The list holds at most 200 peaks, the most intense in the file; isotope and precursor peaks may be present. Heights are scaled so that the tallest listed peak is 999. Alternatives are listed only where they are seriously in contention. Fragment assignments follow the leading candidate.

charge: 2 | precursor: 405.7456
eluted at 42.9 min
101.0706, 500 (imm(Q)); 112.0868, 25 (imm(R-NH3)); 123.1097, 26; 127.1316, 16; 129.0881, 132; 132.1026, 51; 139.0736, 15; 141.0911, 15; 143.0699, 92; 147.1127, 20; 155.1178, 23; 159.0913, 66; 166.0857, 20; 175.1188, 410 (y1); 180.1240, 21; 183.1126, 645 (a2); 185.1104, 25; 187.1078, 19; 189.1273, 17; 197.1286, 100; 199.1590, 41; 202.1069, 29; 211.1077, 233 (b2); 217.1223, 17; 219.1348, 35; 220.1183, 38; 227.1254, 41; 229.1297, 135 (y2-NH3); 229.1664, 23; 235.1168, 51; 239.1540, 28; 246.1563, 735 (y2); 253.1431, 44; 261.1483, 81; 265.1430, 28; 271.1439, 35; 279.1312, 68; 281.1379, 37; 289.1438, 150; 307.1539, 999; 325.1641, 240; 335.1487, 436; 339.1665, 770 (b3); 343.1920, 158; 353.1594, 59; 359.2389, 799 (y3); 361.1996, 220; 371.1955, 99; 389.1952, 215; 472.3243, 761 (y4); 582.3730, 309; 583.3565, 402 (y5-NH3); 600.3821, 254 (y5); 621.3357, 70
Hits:
1. [Gln->pyro-Glu]-QVQLLAR (probable, 90%)
2. [Gln->pyro-Glu]-QVQLIAR (unlikely, 5%)
The sequence fits with Ile and with Leu.
Molecular formula: C36H63N11O10
Bond coverage: 5 of 6
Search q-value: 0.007
Residues whose order the peaks leave open: Q1-V2

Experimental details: Protein cleavage by trypsin.